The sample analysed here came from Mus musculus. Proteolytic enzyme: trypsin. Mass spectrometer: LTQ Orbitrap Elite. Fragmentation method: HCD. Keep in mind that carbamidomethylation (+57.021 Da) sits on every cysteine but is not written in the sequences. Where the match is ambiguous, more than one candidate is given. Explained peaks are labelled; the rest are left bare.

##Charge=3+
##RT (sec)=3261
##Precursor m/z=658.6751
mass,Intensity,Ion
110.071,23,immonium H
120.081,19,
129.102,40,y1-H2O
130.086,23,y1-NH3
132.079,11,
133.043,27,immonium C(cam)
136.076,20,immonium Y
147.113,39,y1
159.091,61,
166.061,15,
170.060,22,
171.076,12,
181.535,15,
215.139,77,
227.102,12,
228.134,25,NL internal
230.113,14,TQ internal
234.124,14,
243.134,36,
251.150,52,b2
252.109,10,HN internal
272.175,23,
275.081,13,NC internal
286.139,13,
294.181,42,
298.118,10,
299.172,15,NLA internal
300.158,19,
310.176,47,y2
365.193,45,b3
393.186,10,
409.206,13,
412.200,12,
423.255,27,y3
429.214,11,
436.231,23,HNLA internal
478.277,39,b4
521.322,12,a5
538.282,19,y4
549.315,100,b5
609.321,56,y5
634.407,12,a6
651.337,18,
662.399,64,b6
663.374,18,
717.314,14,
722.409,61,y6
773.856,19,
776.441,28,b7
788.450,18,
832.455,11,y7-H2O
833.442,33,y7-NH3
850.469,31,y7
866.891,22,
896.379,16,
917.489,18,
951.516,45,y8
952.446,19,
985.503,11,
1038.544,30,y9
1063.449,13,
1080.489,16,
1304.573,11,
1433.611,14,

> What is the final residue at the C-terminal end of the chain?
Lysine [K].

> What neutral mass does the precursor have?
1973.003 Da, obtained as 3 × (m/z − 1.00728).

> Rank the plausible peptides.
IHNLALNCSTQLADLYK 99%
Likely co-fragmented peptide: IEWLESHQDADIEDFK, 3+, precursor 658.97. Ions: b2 243.134, y2 294.181, y3 409.206, b3 429.214, y5 651.337, y9 1080.489, y11 1304.573, y12 1433.611